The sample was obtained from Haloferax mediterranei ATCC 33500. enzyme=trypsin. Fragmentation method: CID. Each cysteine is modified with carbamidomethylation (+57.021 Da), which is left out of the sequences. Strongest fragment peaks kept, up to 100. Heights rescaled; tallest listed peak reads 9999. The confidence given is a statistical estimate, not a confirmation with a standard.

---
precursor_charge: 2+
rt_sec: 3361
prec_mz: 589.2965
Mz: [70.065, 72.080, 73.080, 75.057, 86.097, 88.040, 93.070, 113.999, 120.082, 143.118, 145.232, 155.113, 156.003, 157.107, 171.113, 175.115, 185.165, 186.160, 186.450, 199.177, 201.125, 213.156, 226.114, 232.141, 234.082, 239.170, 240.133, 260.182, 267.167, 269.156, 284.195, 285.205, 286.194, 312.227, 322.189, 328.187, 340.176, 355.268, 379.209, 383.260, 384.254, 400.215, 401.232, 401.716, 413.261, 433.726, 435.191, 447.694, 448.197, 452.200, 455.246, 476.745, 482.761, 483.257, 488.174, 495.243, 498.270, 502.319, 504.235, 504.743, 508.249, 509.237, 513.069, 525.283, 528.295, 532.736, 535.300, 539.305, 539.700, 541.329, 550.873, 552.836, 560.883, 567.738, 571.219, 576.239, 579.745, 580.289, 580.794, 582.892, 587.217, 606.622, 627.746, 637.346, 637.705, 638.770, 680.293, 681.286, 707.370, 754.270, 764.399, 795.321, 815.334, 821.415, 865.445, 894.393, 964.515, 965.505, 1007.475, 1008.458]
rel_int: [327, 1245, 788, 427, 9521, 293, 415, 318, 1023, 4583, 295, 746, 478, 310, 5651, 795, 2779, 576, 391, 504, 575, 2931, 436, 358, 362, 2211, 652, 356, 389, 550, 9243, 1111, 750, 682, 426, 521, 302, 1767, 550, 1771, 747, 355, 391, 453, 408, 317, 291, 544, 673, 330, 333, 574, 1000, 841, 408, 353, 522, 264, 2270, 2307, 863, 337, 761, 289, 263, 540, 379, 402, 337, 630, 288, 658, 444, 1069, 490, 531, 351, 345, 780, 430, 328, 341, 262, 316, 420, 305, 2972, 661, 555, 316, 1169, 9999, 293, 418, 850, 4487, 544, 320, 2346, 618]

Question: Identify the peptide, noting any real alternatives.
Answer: GILVDGDEGFR
Reliability: almost certain

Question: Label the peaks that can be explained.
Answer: 72.080 imm V, 86.097 imm L/I, 88.040 imm D, 120.082 imm F, 143.118 a2, 157.107 y1-H2O, 171.113 b2, 175.115 y1, 284.195 b3, 322.189 y2, 328.187 LVD internal, 355.268 a4, 379.209 y3, 383.260 b4, 447.694 y8++, 495.243 y9-H2O++, 504.235 y9++, 508.249 y4, 580.289 prec-H2O++, 580.794 prec-NH3++, 680.293 y6, 795.321 y7, 894.393 y8, 1007.475 y9